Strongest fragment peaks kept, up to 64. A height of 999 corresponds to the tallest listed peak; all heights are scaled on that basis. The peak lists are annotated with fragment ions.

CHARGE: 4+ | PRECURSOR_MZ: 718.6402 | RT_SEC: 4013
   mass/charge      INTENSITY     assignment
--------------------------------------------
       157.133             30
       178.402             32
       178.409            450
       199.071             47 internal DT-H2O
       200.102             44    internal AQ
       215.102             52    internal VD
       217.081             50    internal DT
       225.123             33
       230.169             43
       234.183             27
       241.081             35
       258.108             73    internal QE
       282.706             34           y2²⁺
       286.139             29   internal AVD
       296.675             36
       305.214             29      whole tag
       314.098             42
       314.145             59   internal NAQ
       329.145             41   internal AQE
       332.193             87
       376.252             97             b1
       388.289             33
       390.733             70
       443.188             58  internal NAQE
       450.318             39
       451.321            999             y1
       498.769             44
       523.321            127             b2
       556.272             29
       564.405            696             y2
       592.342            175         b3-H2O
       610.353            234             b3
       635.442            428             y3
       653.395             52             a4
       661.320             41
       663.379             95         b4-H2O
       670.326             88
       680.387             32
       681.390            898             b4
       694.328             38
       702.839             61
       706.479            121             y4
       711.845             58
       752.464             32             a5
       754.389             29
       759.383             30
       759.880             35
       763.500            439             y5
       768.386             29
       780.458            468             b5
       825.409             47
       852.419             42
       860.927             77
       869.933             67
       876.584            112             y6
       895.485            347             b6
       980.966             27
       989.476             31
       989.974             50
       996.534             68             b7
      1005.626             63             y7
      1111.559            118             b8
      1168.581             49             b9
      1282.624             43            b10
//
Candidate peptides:
#1 [TMTpro]-AFSAVDTDGNGTINAQELGAALK[TMTpro] - very high, 99%
Modified residues: a TMTpro tag on the N-terminus and a TMTpro tag on K23; Molecular formula: C112[13C]14H205N29[15N]4O42; Calculated monoisotopic mass: 2870.5271 Da; Precursor mass error: +1.6 ppm; Explained intensity: 77%; Bond coverage: 17 of 22; Observed mass: 2870.532 Da; Stretches of unproven order: G11-Q16

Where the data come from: The sample analysed here came from Homo sapiens. Digestion enzyme: trypsin. Acquisition: HCD on Orbitrap Fusion Lumos.